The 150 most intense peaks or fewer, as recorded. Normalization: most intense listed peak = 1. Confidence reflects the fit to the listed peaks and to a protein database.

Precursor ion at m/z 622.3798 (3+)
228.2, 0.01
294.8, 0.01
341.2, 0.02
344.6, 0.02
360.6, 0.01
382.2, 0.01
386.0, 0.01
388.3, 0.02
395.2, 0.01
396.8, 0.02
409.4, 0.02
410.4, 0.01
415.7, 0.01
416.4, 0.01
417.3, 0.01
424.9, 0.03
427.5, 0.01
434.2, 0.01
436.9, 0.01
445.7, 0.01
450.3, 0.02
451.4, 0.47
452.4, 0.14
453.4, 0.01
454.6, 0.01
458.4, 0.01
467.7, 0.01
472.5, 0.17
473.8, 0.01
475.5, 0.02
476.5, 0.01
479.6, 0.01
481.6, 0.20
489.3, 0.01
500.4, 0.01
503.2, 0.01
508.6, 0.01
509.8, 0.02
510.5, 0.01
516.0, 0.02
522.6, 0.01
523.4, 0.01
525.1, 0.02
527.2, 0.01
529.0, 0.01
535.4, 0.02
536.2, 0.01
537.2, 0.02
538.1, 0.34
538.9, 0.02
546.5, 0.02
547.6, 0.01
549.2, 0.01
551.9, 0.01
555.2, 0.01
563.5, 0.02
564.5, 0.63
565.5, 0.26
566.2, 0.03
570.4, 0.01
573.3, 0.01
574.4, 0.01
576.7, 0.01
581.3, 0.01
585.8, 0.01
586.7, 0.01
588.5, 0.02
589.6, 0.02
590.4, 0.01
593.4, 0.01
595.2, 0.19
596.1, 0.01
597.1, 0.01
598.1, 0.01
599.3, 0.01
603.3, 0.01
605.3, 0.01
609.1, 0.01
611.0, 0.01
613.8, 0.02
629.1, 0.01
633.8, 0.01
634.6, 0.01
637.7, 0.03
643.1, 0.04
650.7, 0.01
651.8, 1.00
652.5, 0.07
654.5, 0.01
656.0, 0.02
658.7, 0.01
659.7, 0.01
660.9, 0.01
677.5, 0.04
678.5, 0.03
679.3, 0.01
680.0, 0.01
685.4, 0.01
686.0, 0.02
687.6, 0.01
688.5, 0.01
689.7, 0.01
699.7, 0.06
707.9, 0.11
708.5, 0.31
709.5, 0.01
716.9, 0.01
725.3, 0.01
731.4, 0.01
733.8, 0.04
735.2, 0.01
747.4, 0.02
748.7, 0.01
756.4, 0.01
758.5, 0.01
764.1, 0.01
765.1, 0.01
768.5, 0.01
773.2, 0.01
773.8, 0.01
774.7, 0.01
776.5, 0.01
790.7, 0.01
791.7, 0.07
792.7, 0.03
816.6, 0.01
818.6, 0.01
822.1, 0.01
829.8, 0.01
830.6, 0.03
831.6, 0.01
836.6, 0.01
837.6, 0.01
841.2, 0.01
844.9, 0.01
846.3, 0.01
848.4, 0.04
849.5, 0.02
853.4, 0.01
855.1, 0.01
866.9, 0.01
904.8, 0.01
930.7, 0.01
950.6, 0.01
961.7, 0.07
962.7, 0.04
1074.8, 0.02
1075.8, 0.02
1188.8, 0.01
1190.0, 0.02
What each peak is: y1 = 451.4, y2 = 564.5, y3 = 677.5, y4 = 791.7, b2 = 535.4, b5 = 848.4, b5^2+ = 424.9, b6 = 961.7, b6^2+ = 481.6, b7^2+ = 538.1, b8^2+ = 595.2, b9^2+ = 651.8, y2-18 = 546.5, b5-18 = 830.6, b6-18^2+ = 472.5, b10^2+ or y10-18^2+ = 707.9, y1 M+1 = 452.4, b2 M+1 = 536.2, y2-18 M+1 = 547.6, y2 M+1 = 565.5, y4 M+1 = 792.7, b5-18 M+1 = 831.6, b5 M+1 = 849.5, b6 M+1 = 962.7
Interpretation: (+304.21)-ETPDTLLNILK(+304.21)
ID confidence: 0.99
Competing matches: -
Calculated mass: 1864.1167 Da; Mass error: +0.5 ppm; Intensity explained: 68%; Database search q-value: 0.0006; Source protein: Serine/threonine-protein kinase Nek3 (NEK3, P51956); Residues: 410-420; Species: Homo sapiens; Observed mass: 1864.118 Da; Stretches of unproven order: E1-T2, P3-T5

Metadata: The material is from Homo sapiens. Digested with trypsin. MS2 spectra: CID, acquired on Orbitrap Eclipse. MS2 resolution: low (0.5 m/z tolerance).